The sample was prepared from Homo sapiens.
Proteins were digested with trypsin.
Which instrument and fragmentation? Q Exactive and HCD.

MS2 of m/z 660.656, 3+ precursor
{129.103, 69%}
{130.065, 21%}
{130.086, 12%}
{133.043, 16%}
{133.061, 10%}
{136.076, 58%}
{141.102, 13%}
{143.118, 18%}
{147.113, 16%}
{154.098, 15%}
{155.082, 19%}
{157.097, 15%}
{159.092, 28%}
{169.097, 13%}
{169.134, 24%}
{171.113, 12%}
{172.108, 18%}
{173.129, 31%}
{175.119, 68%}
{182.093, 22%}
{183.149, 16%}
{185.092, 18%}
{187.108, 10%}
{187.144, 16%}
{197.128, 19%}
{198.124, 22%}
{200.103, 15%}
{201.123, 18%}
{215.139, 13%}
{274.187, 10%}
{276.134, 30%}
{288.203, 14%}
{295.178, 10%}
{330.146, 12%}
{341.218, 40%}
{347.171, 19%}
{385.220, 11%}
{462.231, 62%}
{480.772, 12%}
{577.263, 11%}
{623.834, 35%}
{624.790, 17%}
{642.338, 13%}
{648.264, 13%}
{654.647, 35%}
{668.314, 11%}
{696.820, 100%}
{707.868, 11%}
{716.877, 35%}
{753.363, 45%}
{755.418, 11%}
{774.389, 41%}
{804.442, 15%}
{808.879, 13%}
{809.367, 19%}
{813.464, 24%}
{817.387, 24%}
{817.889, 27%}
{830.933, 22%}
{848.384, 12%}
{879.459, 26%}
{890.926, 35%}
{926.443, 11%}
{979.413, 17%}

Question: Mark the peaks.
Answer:
175.12 → y1
462.23 → y4
577.26 → y5
624.79 → y10(2+)
668.31 → y11(2+)
696.82 → y12(2+)
753.36 → y13(2+)
817.39 → y14(2+)
890.93 → y15(2+)
926.44 → y16(2+)
200.10 → b2
347.17 → b3
808.88 → y14-NH3(2+)
182.09 → b2-H2O
330.15 → b3-NH3
172.11 → a2
654.65 → precursor-H2O(3+)
159.09 → Imm-W
817.89 → y14(2+) M+1

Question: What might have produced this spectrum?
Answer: QAFQIGSPWRTMDASER (high)

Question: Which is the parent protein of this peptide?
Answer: Aldehyde dehydrogenase 1A1 (ALDH1A1, P00352), residues 69 to 85.

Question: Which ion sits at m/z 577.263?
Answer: m/z 577.263 is assigned as y5, that is, the last 5 residues (DASER), charge 1+.

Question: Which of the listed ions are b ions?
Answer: b2 and b3.

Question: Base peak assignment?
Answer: m/z 696.820 is labelled y12(2+), which refers to the last 12 residues (GSPWRTMDASER), charge 2+.